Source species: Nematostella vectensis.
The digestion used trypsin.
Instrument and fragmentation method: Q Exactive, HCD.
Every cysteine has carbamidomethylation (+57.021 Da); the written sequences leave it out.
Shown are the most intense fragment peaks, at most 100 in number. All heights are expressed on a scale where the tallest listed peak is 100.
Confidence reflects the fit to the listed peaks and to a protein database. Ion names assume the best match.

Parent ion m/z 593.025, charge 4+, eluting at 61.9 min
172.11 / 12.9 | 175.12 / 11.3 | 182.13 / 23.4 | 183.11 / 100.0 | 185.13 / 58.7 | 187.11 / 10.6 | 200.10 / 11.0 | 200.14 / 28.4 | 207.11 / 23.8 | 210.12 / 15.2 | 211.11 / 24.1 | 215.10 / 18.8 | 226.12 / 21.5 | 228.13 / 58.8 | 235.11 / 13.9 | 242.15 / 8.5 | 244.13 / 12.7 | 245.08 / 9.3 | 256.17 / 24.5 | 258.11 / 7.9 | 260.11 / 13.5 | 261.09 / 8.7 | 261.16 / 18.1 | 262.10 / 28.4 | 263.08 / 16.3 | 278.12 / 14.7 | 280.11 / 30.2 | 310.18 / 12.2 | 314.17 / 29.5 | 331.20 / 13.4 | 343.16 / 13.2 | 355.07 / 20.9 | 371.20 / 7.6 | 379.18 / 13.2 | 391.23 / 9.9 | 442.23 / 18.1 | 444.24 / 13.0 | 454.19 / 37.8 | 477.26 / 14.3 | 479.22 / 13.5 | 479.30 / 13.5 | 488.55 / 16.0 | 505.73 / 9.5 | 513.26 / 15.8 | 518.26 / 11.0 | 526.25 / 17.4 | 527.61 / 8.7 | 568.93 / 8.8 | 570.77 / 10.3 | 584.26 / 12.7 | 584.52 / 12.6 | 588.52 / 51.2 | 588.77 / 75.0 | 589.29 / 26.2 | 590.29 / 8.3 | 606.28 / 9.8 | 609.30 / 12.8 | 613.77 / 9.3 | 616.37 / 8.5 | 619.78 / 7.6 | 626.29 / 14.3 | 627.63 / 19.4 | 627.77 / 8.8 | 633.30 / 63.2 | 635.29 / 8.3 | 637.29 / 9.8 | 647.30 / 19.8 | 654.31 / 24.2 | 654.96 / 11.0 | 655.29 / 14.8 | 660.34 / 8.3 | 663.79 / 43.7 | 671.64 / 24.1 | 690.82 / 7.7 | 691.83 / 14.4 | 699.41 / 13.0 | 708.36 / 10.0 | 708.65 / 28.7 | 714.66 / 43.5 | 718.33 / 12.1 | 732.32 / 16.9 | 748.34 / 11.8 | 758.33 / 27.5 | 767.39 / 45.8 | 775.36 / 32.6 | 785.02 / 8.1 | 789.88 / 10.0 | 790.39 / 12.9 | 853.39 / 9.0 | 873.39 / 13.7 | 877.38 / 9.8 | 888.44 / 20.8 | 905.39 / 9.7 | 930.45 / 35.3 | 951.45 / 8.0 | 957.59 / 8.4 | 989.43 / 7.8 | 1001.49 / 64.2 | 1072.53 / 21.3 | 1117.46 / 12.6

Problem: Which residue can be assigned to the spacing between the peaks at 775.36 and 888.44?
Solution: A residue mass of 113.08, that of leucine or isoleucine (L/I), matches the observed gap of 113.08.

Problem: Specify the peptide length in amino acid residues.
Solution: A total of 19 residues.

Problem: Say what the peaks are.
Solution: 200.14 a2; 210.12 b2-H2O; 211.11 b2-NH3; 228.13 b2; 244.13 y2-NH3; 261.16 y2; 379.18 b6++; 454.19 b4-H2O; 513.26 y8++; 518.26 y4; 570.77 y9++; 588.52 parent-H2O++++; 588.77 parent-NH3++++; 590.29 y14+++; 606.28 b10-H2O++; 626.29 y10-H2O++; 633.30 y15+++; 635.29 y10++; 647.30 y5; 663.79 b11-H2O++; 671.64 y16+++; 691.83 y11++; 714.66 y17+++; 732.32 b12-H2O++; 758.33 y6-NH3; 775.36 y6; 853.39 b14-NH3++; 888.44 y7

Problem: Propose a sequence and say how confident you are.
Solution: QVEDERTELEDHLQEEQNK (99%)

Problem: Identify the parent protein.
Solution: Myosin motor domain-containing protein (NEMVEDRAFT_v1g60683, A7RUF8), residues 280 to 298.